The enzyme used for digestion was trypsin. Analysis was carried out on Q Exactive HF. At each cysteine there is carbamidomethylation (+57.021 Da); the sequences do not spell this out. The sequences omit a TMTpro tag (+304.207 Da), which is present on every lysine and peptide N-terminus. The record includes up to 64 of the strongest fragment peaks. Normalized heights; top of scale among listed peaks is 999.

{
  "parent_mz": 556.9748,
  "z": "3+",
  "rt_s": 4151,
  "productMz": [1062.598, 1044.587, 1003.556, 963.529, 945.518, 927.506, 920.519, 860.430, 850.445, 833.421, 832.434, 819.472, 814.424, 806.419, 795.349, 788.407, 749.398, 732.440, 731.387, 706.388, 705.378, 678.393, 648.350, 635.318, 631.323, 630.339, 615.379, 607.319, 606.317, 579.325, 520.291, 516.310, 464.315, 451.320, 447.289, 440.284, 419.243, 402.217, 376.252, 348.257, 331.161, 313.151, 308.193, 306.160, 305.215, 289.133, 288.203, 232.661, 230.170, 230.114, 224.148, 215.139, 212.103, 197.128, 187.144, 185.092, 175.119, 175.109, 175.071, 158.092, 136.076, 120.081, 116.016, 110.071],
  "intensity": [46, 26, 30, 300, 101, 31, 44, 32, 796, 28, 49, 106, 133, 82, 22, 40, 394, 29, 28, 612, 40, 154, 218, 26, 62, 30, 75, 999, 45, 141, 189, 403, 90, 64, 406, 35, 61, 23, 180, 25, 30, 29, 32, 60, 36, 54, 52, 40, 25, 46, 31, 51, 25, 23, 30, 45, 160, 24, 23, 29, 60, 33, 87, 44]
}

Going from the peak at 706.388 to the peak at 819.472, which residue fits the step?
The difference is 113.084, which corresponds to leucine or isoleucine (L/I), residue mass 113.084.

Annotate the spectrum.
* 175.119 = y1+ +R
* 306.160 = y2+ +M
* 419.243 = y3+ +L
* 520.291 = y4+ +T
* 648.350 = y5+ +Q
* 749.398 = y6+ +T
* 850.445 = y7+ +T
* 963.529 = y8+ +L
* 1062.598 = y9+ +V
* 376.252 = b1+ +A
* 447.289 = b2+ +A
* 607.319 = b3+ +C
* 706.388 = b4+ +V
* 819.472 = b5+ +L
* 920.519 = b6+ +T
* 158.092 = y1-NH3+
* 289.133 = y2-NH3+
* 402.217 = y3-NH3+
* 630.339 = y5-H2O+
* 631.323 = y5-NH3+
* 731.387 = y6-H2O+
* 832.434 = y7-H2O+
* 833.421 = y7-NH3+
* 945.518 = y8-H2O+
* 1044.587 = y9-H2O+
* 1003.556 = b7-H2O+
* 348.257 = a1+
* 579.325 = a3+
* 678.393 = a4+
* 187.144 = LT-CO internal
* 197.128 = LT-H2O internal
* 212.103 = TQ-H2O internal
* 215.139 = LT internal
* 230.114 = TQ internal
* 313.151 = TTQ-H2O internal
* 331.161 = TTQ internal
* 305.215 = whole tag

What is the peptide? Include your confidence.
AACVLTTQTLMR
Probability correct: 99%

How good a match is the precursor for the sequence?
The theoretical value, m/z 556.9747, yields a relative error of +0.1 ppm.